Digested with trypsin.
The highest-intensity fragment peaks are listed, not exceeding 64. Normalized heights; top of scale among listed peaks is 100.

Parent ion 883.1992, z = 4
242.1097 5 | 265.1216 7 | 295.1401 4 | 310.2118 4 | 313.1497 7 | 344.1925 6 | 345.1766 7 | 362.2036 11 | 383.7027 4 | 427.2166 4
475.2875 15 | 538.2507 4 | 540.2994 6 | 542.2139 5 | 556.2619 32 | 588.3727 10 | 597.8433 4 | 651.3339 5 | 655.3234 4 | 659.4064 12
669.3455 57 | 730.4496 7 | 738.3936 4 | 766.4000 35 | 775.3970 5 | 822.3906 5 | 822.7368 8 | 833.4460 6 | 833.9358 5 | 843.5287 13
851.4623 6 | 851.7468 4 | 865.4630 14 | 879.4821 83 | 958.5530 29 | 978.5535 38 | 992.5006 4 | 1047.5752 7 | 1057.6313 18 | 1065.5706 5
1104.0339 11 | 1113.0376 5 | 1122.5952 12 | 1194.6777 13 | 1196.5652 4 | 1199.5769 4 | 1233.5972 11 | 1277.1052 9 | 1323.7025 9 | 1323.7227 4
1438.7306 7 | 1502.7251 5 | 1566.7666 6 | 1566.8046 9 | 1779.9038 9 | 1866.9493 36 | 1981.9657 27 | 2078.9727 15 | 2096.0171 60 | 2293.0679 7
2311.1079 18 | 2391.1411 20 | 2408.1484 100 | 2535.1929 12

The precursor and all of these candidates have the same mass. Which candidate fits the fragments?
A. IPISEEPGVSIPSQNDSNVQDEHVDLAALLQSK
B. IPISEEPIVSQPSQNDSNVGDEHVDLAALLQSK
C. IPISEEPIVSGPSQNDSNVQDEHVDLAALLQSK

It is C, IPISEEPIVSGPSQNDSNVQDEHVDLAALLQSK. Matched b and y ions stand at 24 for A, 19 for B and 28 for C.

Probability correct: 0.98
Explained peaks: 295.1401 internal PSQ-H2O, 310.2118 internal PIV, 313.1497 internal PSQ, 344.1925 y(3)-H2O+, 345.1766 y(3)-NH3+, 362.2036 y(3)+, 427.2166 internal PISE, 475.2875 y(4)+, 540.2994 b(5)+, 556.2619 internal PISEE, 588.3727 y(5)+, 597.8433 y(11)++, 651.3339 b(6)-H2O+, 659.4064 y(6)+, 669.3455 b(6)+, 730.4496 y(7)+, 766.4000 b(7)+, 775.3970 y(14)-NH3++, 822.3906 y(23)+++, 833.4460 y(15)++, 843.5287 y(8)+, 879.4821 b(8)+, 958.5530 y(9)+, 978.5535 b(9)+, 1047.5752 b(10)-H2O+, 1057.6313 y(10)+, 1065.5706 b(10)+, 1104.0339 y(20)-NH3++, 1122.5952 b(11)+, 1194.6777 y(11)+, 1323.7227 y(12)+, 1438.7306 y(13)+, 1566.8046 y(14)+, 1779.9038 y(16)+, 1866.9493 y(17)+, 1981.9657 y(18)+, 2078.9727 y(19)-NH3+, 2096.0171 y(19)+, 2293.0679 y(21)-H2O+, 2311.1079 y(21)+, 2391.1411 y(22)-NH3+, 2408.1484 y(22)+, 2535.1929 y(24)-NH3+